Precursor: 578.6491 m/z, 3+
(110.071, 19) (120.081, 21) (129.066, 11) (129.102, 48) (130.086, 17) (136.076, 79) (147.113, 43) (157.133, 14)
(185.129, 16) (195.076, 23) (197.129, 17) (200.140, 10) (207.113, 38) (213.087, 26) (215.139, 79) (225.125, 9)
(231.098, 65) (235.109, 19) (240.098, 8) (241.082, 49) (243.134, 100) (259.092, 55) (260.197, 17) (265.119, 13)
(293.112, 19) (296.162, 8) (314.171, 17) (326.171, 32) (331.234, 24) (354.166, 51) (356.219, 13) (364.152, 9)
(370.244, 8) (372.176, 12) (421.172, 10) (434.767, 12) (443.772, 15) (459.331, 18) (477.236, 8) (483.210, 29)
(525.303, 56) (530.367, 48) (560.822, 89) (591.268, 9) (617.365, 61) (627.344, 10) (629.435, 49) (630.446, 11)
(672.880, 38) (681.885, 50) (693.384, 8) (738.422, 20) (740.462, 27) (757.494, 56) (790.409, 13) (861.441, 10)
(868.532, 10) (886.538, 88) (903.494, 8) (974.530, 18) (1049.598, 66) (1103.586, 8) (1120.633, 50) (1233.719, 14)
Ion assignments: 129.102 y1-H2O, 130.086 y1-NH3, 136.076 Imm-Y, 147.113 y1, 157.133 LA-CO internal, 185.129 LA internal, 200.140 AK internal, 207.113 AY-CO internal, 215.139 EI-CO internal, 225.125 EI-H2O internal, 231.098 a2, 235.109 AY internal, 241.082 b2-H2O, 243.134 EI internal, 259.092 b2, 260.197 y2, 265.119 YE-CO internal, 293.112 YE internal, 296.162 ELA-H2O internal, 314.171 ELA internal, 331.234 y3, 354.166 b3-H2O, 356.219 IEL internal, 364.152 AYE internal, 370.244 VAKA internal, 372.176 b3, 421.172 YEQ internal, 434.767 y8-H2O^2, 443.772 y8^2, 459.331 y4, 477.236 ELAY internal, 483.210 b4-H2O, 525.303 y9^2, 530.367 y5, 560.822 y10^2, 617.365 y11^2, 629.435 y6, 672.880 y12-H2O^2, 681.885 y12^2, 738.422 y13^2, 740.462 y7-NH3, 757.494 y7, 868.532 y8-H2O, 886.538 y8, 1049.598 y9, 1120.633 y10, 1233.719 y11
Possible sequences:
  EEIELAYEQVAKALK 99%
PTMs: none
Elemental formula: C78H128N18O26
Calculated monoisotopic mass: 1732.9247 Da
Precursor error: +0.4 ppm
Cleavages seen: 13 of 14
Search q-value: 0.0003
Species: Homo sapiens
Order not shown by the fragments: none

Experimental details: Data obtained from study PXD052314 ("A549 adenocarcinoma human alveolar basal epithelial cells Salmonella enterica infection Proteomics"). Organisms in this study: Escherichia coli and Homo sapiens. The sample: strain: A549; material: cells. No protease step here; the peptides were measured undigested. Instrument and fragmentation method: Orbitrap Exploris 480, HCD.